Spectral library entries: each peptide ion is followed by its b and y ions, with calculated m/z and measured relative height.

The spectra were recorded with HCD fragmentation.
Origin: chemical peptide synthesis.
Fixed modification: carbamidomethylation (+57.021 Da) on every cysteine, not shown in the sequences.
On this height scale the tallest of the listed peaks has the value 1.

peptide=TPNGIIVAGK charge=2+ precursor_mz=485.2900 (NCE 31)
147.113|0.333 y1
199.108|0.342 b2
204.134|0.300 y2
244.166|0.046 y5++
275.171|0.274 y3
313.151|0.045 b3
329.218|0.010 y7++
370.172|0.112 b4
374.240|0.179 y4
386.240|0.024 y8++
434.766|1.000 y9++
483.256|0.121 b5
487.324|0.362 y5
596.340|0.092 b6
600.408|0.058 y6
657.429|0.356 y7
695.409|0.043 b7
766.446|0.019 b8
771.472|0.546 y8
868.525|0.092 y9

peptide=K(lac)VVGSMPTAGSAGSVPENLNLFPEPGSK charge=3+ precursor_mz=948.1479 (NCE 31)
147.113|0.227 y1
234.145|0.057 y2
259.134|0.018 y5++
272.160|0.138 b5++
300.192|0.320 b2
381.195|0.062 y7++
386.207|0.076 b7++
388.219|1.000 y4
399.260|0.046 b3
437.737|0.050 y8++
500.760|0.337 b10++
543.314|0.154 b5
544.276|0.170 b11++
608.306|0.037 b13++
614.314|0.456 y6
651.822|0.062 b14++
674.354|0.170 b6
721.370|0.141 y13++
761.383|0.378 y7
771.407|0.073 b7
871.425|0.020 b18++
872.455|0.021 b8
874.467|0.026 y8
988.510|0.348 y9
1041.530|0.018 b21++
1087.545|0.065 b11
1163.591|0.150 b23++
1215.637|0.132 y11
1276.639|0.020 b25++
1321.660|0.051 y27++
1401.704|0.015 b15
1441.732|0.532 y13
1498.757|0.018 b16
1540.801|0.027 y14
1684.854|0.041 y16

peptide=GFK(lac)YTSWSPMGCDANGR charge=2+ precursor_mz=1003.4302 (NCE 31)
175.119|0.460 y1
205.097|0.262 b2
232.140|0.271 y2
346.183|0.157 y3
405.213|1.000 b3
417.220|0.180 y4
515.237|0.011 b8++
532.247|0.205 y5
568.277|0.082 b4
669.324|0.207 b5
737.810|0.052 b12++
749.299|0.062 y7
756.356|0.127 b6
942.436|0.108 b7
974.919|0.038 y16++
1029.468|0.151 b8
1126.520|0.161 b9
1257.561|0.008 b10
1337.536|0.062 y12
1438.584|0.009 y13
1660.677|0.058 b14
1774.720|0.039 b15

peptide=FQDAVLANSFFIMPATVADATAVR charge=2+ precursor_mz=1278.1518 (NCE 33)
175.119|0.182 y1
276.134|0.197 b2
345.224|0.060 y3
391.161|0.250 b3
462.198|0.114 b4
517.309|0.488 y5
561.267|0.068 b5
674.351|0.061 b6
703.373|0.114 y7
974.527|0.050 y10
1071.579|1.000 y11
1202.620|0.589 y12
1315.704|0.302 y13
1462.772|0.336 y14
1609.841|0.215 y15
1696.873|0.143 y16
1810.916|0.119 y17
1881.953|0.142 y18

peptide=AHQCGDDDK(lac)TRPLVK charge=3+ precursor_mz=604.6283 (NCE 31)
147.113|0.522 y1
209.103|1.000 b2
246.181|0.106 y2
277.611|0.015 b5++
306.713|0.002 y5++
337.162|0.245 b3
357.237|0.020 y6++
359.265|0.005 y3
456.318|0.066 y4
457.295|0.097 y7++
514.809|0.068 y8++
554.214|0.028 b5
572.322|0.115 y9++
600.733|0.004 b10++
612.419|0.041 y5
629.836|0.009 y10++
658.346|0.073 y11++
713.467|0.061 y6
784.268|0.003 b7
913.583|0.034 y7
1028.610|0.030 y8
1143.637|0.013 y9
1258.664|0.002 y10
1315.685|0.025 y11